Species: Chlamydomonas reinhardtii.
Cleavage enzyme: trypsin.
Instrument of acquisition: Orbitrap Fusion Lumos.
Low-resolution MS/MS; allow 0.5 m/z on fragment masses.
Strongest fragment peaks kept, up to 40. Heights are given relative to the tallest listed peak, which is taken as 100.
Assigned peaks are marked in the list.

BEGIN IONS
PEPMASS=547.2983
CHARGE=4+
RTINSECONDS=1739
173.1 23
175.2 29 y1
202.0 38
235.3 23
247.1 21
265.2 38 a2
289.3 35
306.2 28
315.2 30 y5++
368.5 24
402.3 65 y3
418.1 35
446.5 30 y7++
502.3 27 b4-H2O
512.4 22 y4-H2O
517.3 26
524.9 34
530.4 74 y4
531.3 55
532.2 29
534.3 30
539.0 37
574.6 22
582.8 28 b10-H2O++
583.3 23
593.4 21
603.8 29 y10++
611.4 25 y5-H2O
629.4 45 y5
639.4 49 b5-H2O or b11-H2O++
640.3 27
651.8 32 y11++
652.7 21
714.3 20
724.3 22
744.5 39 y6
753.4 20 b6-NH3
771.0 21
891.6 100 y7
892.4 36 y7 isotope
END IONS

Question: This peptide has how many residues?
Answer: A total of 18 residues.

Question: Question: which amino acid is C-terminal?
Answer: It is arginine (R).

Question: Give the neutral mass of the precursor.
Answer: 2185.164 Da; that is (m/z − 1.00728) times 4.

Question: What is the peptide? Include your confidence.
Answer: EYKVHINPNSLFDVQVKR
Confidence: confident, 99%